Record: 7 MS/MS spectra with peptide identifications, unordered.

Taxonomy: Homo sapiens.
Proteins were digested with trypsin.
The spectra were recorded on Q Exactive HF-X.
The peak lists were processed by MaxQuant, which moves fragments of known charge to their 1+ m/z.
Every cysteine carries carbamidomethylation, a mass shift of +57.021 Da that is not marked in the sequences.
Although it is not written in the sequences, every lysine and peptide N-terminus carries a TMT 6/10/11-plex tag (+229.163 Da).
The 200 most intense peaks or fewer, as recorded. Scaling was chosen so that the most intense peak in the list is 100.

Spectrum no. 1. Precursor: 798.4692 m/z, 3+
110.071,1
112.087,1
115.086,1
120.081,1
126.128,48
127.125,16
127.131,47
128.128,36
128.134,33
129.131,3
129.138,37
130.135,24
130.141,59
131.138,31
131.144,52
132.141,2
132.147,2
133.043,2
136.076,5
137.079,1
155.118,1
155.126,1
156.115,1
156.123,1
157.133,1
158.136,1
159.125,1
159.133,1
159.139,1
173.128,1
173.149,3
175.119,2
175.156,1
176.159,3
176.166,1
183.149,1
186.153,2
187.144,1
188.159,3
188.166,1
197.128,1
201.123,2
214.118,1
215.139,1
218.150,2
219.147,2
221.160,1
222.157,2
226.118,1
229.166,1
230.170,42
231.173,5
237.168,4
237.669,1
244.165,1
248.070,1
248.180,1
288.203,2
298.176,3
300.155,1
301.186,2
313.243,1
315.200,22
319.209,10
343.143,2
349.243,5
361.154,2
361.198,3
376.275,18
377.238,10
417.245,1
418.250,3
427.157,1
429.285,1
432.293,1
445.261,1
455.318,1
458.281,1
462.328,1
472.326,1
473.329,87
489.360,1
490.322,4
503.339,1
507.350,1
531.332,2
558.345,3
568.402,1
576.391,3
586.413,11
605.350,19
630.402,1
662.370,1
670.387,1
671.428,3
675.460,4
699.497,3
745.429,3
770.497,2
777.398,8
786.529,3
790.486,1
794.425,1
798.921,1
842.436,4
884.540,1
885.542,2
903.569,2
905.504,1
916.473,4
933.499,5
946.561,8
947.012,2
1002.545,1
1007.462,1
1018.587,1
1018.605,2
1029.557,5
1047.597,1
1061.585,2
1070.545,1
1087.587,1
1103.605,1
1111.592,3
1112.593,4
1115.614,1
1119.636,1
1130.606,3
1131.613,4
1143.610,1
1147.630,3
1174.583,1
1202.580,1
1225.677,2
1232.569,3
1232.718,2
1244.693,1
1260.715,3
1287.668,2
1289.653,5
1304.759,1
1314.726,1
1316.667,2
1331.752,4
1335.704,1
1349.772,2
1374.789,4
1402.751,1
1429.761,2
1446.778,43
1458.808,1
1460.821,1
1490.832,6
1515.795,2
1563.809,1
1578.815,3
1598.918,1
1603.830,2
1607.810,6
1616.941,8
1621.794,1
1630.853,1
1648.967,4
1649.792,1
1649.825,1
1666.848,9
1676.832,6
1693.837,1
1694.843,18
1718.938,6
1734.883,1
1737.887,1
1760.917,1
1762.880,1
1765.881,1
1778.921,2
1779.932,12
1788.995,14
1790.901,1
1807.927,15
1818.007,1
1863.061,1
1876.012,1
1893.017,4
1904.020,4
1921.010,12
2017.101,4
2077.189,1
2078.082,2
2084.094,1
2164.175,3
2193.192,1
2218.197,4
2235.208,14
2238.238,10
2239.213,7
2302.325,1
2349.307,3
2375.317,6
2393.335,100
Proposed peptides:
1) STIVDCLKDLDVSIK - 90%
Mods: only the fixed ones
Precursor mass error: +0.1 ppm
Share of listed intensity explained: 42%
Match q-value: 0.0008
Observed mass: 2392.386 Da
Assignments: 130.14 tag reporter; 131.14 tag reporter; 126.13 tag reporter; 127.13 tag reporter; 230.17 whole tag; 129.14 tag reporter; 128.13 tag reporter; 128.13 tag reporter; 131.14 tag reporter; 130.14 tag reporter; 376.28 y1; 127.13 tag reporter; 1718.94 b11; 1490.83 b9; 231.17 whole tag iso1; 675.46 y4; 1648.97 y10; 129.13 tag reporter; 418.25 b2; 745.43 b5; 576.39 y3; 531.33 b3; 133.04 imm. C(cam); 132.15 tag reporter iso1; 903.57 y6; 132.14 tag reporter iso1; 1018.61 y7; 489.36 y2; 630.40 b4; 1818.01 b12; 790.49 y5; 1863.06 y12; 2077.19 y14; 503.34 a3

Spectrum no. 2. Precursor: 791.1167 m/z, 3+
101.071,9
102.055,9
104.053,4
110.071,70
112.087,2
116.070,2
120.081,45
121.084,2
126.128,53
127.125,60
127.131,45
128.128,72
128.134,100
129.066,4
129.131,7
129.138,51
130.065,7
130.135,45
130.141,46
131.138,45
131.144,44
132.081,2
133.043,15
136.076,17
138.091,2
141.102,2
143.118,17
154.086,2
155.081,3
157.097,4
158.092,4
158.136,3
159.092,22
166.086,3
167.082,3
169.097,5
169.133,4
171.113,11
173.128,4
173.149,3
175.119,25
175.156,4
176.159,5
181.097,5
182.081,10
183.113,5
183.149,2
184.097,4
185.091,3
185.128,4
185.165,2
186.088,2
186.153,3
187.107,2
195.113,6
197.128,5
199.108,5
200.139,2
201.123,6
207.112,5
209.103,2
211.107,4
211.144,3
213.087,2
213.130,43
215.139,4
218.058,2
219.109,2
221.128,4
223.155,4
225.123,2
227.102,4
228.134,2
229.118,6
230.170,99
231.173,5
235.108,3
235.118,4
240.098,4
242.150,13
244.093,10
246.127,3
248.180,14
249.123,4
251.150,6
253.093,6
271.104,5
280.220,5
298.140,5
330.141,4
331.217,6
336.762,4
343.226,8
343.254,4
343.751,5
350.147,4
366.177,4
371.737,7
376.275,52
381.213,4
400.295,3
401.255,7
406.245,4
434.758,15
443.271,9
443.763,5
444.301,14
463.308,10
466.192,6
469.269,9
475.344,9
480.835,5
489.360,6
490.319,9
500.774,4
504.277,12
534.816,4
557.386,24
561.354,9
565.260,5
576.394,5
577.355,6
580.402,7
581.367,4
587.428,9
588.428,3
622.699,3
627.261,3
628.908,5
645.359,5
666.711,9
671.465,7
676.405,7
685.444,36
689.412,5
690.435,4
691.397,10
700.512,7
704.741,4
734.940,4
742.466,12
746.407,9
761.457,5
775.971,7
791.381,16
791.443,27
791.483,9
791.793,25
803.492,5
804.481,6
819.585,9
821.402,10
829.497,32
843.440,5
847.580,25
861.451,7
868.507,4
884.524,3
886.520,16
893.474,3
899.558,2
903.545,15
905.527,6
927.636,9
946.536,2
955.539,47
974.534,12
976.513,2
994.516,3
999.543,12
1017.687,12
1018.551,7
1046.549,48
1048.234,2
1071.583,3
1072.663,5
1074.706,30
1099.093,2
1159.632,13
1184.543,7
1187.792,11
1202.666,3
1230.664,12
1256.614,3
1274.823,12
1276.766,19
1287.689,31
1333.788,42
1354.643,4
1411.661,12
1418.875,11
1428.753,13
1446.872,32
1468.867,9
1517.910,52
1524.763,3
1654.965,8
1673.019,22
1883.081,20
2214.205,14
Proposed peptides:
1) KLFIGGLSFETTDESLR - 99%
Mods: only the fixed ones
Precursor mass error: +3.5 ppm
Share of listed intensity explained: 39%
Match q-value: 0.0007
Observed mass: 2370.328 Da
Assignments: 128.13 tag reporter; 230.17 whole tag; 128.13 tag reporter; 127.13 tag reporter; 126.13 tag reporter; 129.14 tag reporter; 130.14 tag reporter; 120.08 imm. F; 131.14 tag reporter; 127.13 tag reporter; 130.14 tag reporter; 131.14 tag reporter; 1074.71 b6; 175.12 y1; 847.58 b3; 504.28 y4; 1274.82 b8; 1411.66 y13; 1017.69 b5; 1187.79 b7; 821.40 y7; 102.06 imm. E; 587.43 b1; 819.59 a3; 700.51 b2; 1184.54 y10; 775.97 b10++; 129.13 tag reporter; 480.84 b4++; 628.91 b8-H2O++; 231.17 whole tag iso1; 158.09 y1-NH3; 868.51 b12-NH3++; 1354.64 y12; 588.43 b1 iso1; 1524.76 y14; 121.08 imm. F iso1; 112.09 imm. R-NH3

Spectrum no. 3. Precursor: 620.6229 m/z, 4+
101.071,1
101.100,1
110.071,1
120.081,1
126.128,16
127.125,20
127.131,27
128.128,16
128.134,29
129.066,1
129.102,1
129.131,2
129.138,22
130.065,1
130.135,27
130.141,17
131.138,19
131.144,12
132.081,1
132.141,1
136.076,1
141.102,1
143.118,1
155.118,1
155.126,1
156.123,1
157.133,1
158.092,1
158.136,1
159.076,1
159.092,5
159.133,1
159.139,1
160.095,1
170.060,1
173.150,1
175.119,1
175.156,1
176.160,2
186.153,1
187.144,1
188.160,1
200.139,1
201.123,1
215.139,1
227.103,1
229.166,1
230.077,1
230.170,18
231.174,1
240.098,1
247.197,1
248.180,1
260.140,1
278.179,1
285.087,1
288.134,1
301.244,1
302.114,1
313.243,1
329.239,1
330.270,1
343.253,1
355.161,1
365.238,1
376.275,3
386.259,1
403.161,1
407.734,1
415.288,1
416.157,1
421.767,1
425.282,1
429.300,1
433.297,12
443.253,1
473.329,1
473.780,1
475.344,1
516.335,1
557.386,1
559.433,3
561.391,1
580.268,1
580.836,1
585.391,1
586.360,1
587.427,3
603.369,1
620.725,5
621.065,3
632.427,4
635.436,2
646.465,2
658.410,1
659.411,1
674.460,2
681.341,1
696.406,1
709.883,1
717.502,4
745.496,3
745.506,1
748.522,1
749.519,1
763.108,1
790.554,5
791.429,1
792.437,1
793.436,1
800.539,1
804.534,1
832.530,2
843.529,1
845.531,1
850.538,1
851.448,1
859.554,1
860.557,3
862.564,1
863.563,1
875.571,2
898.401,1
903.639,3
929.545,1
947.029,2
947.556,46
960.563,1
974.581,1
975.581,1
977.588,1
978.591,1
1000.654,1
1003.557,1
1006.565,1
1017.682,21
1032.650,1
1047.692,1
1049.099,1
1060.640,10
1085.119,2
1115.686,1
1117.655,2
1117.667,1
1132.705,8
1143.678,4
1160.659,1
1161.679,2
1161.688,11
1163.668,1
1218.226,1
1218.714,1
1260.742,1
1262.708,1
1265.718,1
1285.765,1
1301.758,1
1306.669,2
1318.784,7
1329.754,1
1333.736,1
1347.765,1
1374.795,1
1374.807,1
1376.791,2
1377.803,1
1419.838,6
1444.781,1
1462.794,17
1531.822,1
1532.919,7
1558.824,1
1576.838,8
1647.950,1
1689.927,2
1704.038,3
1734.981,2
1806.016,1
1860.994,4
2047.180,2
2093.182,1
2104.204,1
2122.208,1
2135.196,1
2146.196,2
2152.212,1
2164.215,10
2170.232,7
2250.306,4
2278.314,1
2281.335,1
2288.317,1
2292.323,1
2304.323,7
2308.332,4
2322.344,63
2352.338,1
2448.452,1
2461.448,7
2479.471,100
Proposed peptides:
1) KSASDLTWDNLKGK - 99%
Mods: only the fixed ones
Precursor mass error: +0.3 ppm
Share of listed intensity explained: 72%
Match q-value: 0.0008
Observed mass: 2478.462 Da
Assignments: 2479.47 precursor; 947.56 b5; 128.13 tag reporter; 127.13 tag reporter; 130.14 tag reporter; 129.14 tag reporter; 1017.68 y5; 127.13 tag reporter; 131.14 tag reporter; 230.17 whole tag; 1462.79 b9; 130.14 tag reporter; 126.13 tag reporter; 128.13 tag reporter; 131.14 tag reporter; 433.30 y2; 1161.69 b7; 1060.64 b6; 1132.71 y6; 1576.84 b10; 1318.78 y7; 1532.92 y9; 1419.84 y8; 159.09 imm. W; 790.55 y3; 717.50 a3; 1143.68 b7-H2O; 903.64 y4; 376.28 y1; 559.43 a1; 587.43 b1; 745.50 b3; 674.46 b2; 832.53 b4; 129.13 tag reporter; 1734.98 y11; 646.47 a2; 2047.18 b12; 1689.93 b11; 947.03 y13++; 231.17 whole tag iso1; 1032.65 a6; 1000.65 y5-NH3; 1347.77 b8; 804.53 a4; 1647.95 y10; 132.14 tag reporter iso1; 1301.76 y7-NH3; 1444.78 b9-H2O; 929.55 b5-H2O; 1115.69 y6-NH3; 1806.02 y12; 2104.20 b13; 260.14 TW-CO internal; 1329.75 b8-H2O; 403.16 TWD internal; 302.11 WD internal; 160.10 imm. W iso1; 288.13 TW internal; 230.08 DN internal; 416.16 WDN internal; 585.39 NLK internal; 159.08 SA internal; 415.29 y2-H2O; 215.14 LT internal; 187.14 LT-CO internal; 1558.82 b10-H2O

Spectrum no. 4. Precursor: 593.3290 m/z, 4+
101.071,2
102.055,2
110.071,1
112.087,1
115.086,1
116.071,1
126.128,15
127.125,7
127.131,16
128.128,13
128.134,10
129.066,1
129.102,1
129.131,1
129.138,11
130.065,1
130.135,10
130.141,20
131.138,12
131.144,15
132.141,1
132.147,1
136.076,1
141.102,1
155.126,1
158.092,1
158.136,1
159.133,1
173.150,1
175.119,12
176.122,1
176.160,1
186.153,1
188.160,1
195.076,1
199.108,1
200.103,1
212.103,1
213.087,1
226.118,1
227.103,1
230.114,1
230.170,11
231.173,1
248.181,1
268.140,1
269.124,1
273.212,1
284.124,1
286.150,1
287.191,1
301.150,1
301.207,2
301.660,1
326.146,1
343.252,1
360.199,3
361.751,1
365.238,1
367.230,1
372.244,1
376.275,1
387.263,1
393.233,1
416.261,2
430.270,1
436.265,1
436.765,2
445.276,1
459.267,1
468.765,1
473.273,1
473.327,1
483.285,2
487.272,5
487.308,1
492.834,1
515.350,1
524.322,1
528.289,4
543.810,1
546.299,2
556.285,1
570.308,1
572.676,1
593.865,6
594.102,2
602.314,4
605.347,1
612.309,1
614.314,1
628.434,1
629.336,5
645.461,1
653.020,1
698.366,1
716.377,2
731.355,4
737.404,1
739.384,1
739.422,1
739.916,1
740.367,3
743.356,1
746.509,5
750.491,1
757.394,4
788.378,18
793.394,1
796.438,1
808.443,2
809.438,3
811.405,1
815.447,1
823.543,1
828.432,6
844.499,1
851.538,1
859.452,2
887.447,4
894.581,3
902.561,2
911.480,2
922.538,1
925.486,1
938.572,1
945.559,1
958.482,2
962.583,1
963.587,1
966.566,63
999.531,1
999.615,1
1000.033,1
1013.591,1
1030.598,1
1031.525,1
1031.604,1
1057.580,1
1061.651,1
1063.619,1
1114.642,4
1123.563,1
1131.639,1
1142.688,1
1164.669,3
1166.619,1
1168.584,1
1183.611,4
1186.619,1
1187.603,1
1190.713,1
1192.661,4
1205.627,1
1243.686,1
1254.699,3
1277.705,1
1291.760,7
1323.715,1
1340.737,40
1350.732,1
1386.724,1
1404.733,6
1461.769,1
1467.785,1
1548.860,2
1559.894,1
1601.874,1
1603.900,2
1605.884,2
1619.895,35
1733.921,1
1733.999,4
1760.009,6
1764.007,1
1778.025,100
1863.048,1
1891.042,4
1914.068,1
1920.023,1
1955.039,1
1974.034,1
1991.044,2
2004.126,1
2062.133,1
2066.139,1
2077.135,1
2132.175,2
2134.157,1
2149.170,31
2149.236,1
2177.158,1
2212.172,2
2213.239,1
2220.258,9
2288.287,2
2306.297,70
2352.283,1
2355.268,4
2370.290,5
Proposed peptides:
1) YKTDPEM[Oxidation]EKELQR - 99%
Mods: oxidation on M7
Precursor mass error: -0.0 ppm
Share of listed intensity explained: 40%
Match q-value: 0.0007
Observed mass: 2369.287 Da
Assignments: 966.57 b4; 1340.74 y9-CH4SO; 130.14 tag reporter; 127.13 tag reporter; 131.14 tag reporter; 126.13 tag reporter; 128.13 tag reporter; 175.12 y1; 131.14 tag reporter; 129.14 tag reporter; 230.17 whole tag; 128.13 tag reporter; 130.14 tag reporter; 127.13 tag reporter; 1404.73 y9; 2370.29 precursor; 1891.04 b10-CH4SO; 1114.64 y7-CH4SO; 1192.66 b6; 1164.67 a6; 902.56 y5; 416.26 y3; 102.06 imm. E; 101.07 imm. Q; 2132.18 b12-CH4SO; 2004.13 b11-CH4SO; 129.13 tag reporter; 112.09 imm. R-NH3; 158.09 y1-NH3; 750.49 b2; 393.23 b1; 1031.60 y6; 231.17 whole tag iso1; 938.57 a4; 176.12 y1 iso1; 365.24 a1; 1013.59 y6-H2O; 1243.69 y8-CH4SO; 851.54 b3; 286.15 y2-NH3; 1386.72 y9-H2O; 823.54 a3; 1914.07 y12-CH4SO; 1063.62 b5; 1955.04 b10; 132.15 tag reporter iso1; 132.14 tag reporter iso1; 136.08 imm. Y

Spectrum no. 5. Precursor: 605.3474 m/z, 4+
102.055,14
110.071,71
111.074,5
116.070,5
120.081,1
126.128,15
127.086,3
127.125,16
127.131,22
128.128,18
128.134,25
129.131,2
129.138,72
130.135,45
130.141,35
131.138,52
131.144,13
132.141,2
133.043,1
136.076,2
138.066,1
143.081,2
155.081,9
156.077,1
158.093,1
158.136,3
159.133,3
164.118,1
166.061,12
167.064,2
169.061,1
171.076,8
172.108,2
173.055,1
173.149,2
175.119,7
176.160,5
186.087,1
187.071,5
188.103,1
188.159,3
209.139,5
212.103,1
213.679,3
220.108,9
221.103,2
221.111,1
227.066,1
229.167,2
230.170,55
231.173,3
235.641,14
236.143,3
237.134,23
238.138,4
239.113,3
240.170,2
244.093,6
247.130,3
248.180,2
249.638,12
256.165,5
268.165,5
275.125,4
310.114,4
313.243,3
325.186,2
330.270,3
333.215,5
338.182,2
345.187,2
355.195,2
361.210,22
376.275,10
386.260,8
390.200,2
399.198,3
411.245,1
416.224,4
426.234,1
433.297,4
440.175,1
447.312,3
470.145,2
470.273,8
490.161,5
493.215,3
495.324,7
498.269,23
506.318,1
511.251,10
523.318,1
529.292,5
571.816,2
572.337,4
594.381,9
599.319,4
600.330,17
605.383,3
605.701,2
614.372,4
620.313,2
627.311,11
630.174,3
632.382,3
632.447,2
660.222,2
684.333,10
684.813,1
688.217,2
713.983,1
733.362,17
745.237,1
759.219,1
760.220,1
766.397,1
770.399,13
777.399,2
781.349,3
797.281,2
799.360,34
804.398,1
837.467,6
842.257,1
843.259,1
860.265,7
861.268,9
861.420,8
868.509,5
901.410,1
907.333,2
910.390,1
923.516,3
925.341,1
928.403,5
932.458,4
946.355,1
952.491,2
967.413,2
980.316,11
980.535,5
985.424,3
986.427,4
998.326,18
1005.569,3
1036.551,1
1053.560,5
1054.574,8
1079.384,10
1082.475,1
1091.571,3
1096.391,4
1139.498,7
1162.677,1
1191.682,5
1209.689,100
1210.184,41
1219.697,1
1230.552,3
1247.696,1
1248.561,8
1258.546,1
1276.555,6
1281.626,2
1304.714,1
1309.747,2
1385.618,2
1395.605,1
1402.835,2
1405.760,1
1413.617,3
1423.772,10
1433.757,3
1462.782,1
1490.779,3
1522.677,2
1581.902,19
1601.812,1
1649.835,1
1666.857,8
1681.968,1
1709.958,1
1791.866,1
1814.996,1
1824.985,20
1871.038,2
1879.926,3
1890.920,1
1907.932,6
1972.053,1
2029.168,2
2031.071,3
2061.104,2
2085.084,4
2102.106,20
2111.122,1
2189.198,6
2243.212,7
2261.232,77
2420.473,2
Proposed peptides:
1) CAQYKKDGADFAK - 90%
Mods: only the fixed ones
Precursor mass error: +2.3 ppm
Share of listed intensity explained: 40%
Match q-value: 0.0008
Observed mass: 2417.360 Da
Assignments: 1209.69 precursor++; 129.14 tag reporter; 230.17 whole tag; 131.14 tag reporter; 130.14 tag reporter; 1210.18 precursor++ iso1; 130.14 tag reporter; 128.13 tag reporter; 127.13 tag reporter; 1824.99 b10; 1581.90 b7; 128.13 tag reporter; 127.13 tag reporter; 126.13 tag reporter; 131.14 tag reporter; 376.28 y1; 594.38 y3; 837.47 y6; 231.17 whole tag iso1; 447.31 y2; 390.20 b1; 129.13 tag reporter; 132.14 tag reporter iso1; 1309.75 y8; 952.49 y7; 2029.17 y12; 136.08 imm. Y; 120.08 imm. F; 1972.05 b11; 1681.97 a9; 133.04 imm. C(cam); 1709.96 b9

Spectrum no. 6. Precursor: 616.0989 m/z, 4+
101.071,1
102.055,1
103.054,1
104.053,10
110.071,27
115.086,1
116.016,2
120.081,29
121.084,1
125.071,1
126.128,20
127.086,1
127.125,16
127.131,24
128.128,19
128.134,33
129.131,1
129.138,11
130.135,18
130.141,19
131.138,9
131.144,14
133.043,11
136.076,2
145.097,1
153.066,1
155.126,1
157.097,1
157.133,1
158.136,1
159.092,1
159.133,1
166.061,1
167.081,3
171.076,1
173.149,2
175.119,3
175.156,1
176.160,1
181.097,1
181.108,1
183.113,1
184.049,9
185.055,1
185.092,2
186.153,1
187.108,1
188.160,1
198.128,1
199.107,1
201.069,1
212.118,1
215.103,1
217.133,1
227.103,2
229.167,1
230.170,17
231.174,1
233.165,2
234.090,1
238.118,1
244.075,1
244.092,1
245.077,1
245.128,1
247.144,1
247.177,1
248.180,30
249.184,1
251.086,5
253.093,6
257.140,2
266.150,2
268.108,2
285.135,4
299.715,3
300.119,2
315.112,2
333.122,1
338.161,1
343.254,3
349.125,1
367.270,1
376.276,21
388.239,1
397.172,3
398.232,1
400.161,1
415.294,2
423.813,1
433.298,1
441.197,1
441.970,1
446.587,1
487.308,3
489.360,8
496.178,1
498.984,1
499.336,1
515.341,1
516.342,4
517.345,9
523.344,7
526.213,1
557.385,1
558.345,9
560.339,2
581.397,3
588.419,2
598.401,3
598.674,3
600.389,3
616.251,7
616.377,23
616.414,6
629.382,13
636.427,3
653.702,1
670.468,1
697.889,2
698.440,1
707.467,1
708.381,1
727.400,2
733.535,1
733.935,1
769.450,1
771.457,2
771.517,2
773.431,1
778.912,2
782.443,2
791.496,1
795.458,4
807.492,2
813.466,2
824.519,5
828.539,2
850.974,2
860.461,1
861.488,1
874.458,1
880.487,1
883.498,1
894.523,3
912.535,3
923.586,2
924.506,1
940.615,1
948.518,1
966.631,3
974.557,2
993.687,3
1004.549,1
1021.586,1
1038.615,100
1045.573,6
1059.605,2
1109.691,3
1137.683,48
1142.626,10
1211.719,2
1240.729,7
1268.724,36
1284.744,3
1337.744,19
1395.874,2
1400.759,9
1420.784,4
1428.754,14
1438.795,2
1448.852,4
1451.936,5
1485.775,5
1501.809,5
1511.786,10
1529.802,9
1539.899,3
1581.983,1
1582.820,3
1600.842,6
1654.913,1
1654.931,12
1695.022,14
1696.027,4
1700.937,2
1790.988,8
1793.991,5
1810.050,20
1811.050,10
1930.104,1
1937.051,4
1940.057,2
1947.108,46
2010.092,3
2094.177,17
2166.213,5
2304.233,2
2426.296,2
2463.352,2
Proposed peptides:
1) GTVAAPSVFIFPPSDEQLK - 90%
Mods: only the fixed ones
Precursor mass error: -0.2 ppm
Share of listed intensity explained: 30%
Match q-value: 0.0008
Observed mass: 2460.366 Da
Assignments: 128.13 tag reporter; 120.08 imm. F; 127.13 tag reporter; 376.28 y1; 126.13 tag reporter; 130.14 tag reporter; 128.13 tag reporter; 130.14 tag reporter; 230.17 whole tag; 127.13 tag reporter; 131.14 tag reporter; 629.38 b5; 129.14 tag reporter; 1142.63 y8; 131.14 tag reporter; 558.35 b4; 489.36 y2; 1045.57 y7; 795.46 b7-H2O; 487.31 b3; 894.52 b8-H2O; 912.54 b8; 600.39 y3-NH3; 813.47 b7; 1059.61 b9; 121.08 imm. F iso1; 129.13 tag reporter; 101.07 imm. Q; 102.06 imm. E; 231.17 whole tag iso1; 388.24 b2; 948.52 y6; 861.49 y5

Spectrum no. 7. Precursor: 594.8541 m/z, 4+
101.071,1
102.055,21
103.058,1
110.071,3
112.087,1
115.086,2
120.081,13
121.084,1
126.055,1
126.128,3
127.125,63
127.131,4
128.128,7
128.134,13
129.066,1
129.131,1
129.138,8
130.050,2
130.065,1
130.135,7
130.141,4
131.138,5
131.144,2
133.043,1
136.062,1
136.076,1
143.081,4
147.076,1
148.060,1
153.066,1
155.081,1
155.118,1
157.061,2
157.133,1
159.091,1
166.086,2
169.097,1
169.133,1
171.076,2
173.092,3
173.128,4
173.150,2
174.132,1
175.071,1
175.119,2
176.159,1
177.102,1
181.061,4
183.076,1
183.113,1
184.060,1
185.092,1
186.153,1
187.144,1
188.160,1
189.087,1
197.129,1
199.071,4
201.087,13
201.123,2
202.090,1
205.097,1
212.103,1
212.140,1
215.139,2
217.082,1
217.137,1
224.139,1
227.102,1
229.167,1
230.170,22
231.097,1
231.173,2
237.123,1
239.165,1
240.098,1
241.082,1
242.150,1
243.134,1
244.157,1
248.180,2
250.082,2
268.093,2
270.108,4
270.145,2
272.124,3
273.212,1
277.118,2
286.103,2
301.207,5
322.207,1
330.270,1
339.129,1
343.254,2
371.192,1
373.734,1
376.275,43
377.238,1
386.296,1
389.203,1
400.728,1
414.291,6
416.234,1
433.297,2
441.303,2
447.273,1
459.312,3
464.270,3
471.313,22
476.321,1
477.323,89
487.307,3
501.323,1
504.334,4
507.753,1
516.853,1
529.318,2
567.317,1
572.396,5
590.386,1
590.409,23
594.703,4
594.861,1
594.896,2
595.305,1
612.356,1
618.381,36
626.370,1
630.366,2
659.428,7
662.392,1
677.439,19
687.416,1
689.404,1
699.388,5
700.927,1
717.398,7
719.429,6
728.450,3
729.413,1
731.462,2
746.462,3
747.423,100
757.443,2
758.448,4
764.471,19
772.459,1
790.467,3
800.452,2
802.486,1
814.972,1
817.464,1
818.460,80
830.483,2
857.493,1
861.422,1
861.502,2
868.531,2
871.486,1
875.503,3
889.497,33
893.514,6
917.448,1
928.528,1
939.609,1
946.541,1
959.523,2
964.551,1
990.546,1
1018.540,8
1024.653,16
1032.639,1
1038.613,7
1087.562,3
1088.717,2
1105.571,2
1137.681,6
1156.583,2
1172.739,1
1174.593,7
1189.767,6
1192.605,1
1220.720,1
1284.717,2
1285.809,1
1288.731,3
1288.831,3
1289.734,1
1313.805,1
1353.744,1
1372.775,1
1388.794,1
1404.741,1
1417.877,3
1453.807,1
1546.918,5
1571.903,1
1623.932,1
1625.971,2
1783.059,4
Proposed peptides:
1) EGLTSIEEVTKNLQK - 90%
Mods: only the fixed ones
Precursor mass error: -0.3 ppm
Share of listed intensity explained: 27%
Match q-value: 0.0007
Observed mass: 2375.387 Da
Assignments: 127.13 tag reporter; 376.28 y1; 230.17 whole tag; 102.06 imm. E; 128.13 tag reporter; 129.14 tag reporter; 128.13 tag reporter; 717.40 b5; 130.14 tag reporter; 1189.77 y6; 699.39 b5-H2O; 131.14 tag reporter; 1546.92 y9; 127.13 tag reporter; 504.33 y2; 130.14 tag reporter; 1417.88 y8; 126.13 tag reporter; 487.31 y2-NH3; 1288.83 y7; 529.32 b3; 131.14 tag reporter; 630.37 b4; 731.46 y4; 231.17 whole tag iso1; 830.48 b6; 1088.72 y5; 959.52 b7; 612.36 b4-H2O; 871.49 b12-H2O++; 416.23 b2; 1172.74 y6-NH3; 103.06 imm. E iso1; 689.40 a5; 700.93 y8-NH3++; 129.13 tag reporter; 244.16 y2-NH3++; 501.32 a3; 928.53 b13-NH3++; 802.49 a6; 101.07 imm. Q